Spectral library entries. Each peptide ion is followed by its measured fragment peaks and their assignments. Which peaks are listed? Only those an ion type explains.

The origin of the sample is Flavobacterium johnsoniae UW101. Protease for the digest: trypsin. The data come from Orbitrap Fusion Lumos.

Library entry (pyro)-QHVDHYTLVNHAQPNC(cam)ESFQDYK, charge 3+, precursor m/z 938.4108
    181.11 6% internal HA-CO
    209.10 10% internal HA
    212.10 13% internal PN
    221.10 28% a2+
    224.11 10% internal NH-CO
    225.10 12% internal DH-CO
    244.09 9% internal QD
    249.10 87% b2+
    252.11 13% internal NH
    253.09 13% internal DH
    292.16 9% y2-H2O+
    301.13 7% internal HY
    310.17 64% y2+
    320.17 5% a3+
    323.15 7% internal NHA
    337.16 6% internal HAQ
    340.16 7% internal QPN
    348.17 28% b3+
    352.16 7% internal HVD
    372.13 19% internal PNC(cam)
    377.11 6% internal C(cam)ES
    391.16 9% internal FQD
    404.12 7% internal NC(cam)E
    407.15 6% internal QDY
    416.16 8% internal DHY
    423.68 6% b7-H2O++
    425.20 18% y3+
    451.20 7% internal NHAQ
    463.19 69% b4+
    478.19 6% internal SFQD
    501.17 18% internal PNC(cam)E
    535.25 7% y4-H2O+
    536.23 12% y4-NH3+
    553.26 17% y4+
    572.26 47% a5+
    588.21 9% internal PNC(cam)ES
    595.78 5% b10++
    600.25 70% b5+
    655.80 9% b11-NH3++
    664.31 26% b11++
    699.83 11% b12++
    700.33 26% y5+
    735.32 22% a6+
    755.35 7% b13-NH3++
    763.31 48% b6+
    763.86 13% b13++
    787.36 20% y6+
    846.35 42% b7-H2O+
    864.36 34% b7+
    916.40 7% y7+
    949.45 14% a8+
    959.44 31% b8-H2O+
    977.45 39% b8+
    1048.52 5% a9+
    1058.49 6% b9-H2O+
    1076.51 47% b9+
    1162.56 12% a10+
    1172.54 18% b10-H2O+
    1190.56 100% b10+
    1269.51 9% y10-H2O+
    1270.51 10% y10-NH3+
    1287.53 70% y10+
    1299.62 8% a11+
    1327.62 11% b11+
    1397.58 7% y11-H2O+
    1486.62 9% y12+
    1509.68 6% b13-NH3+
    1526.71 19% b13+
Estimated confidence: confident

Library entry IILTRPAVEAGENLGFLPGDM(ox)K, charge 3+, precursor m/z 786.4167
    169.10 3% internal PA
    187.07 11% internal GE
    199.18 38% a2+
    227.17 20% b2+
    230.15 6% y2-CH4SO+
    233.16 14% internal FL-CO
    244.09 5% internal EN
    258.11 4% internal EAG
    261.16 12% internal FL
    270.11 10% internal PGD
    276.13 5% y2-H2O+
    285.15 6% internal NLG
    294.15 22% y2+
    345.17 5% y3-CH4SO+
    372.15 6% internal AGEN
    417.14 6% internal PGDM(ox)
    431.26 8% internal LGFL
    466.19 8% y4+
    499.25 52% y5-CH4SO+
    545.24 8% y5-H2O+
    563.25 100% y5+
    597.41 11% b5+
    612.33 12% y6-CH4SO+
    676.33 14% y6+
    739.42 6% b14++
    816.42 14% y8-CH4SO+
    823.40 4% y7+
    836.57 6% a8+
    864.56 19% b8+
    880.42 22% y8+
    965.60 7% a9+
    993.60 23% b9+
    1064.64 13% b10+
    1107.54 4% y10+
    1121.66 17% b11+
    1222.71 12% a12+
    1250.70 24% b12+
    1347.73 4% b13-NH3+
    1364.74 15% b13+
    1534.86 4% b15+
    1535.85 5% b15+ isotope
Estimated confidence: confident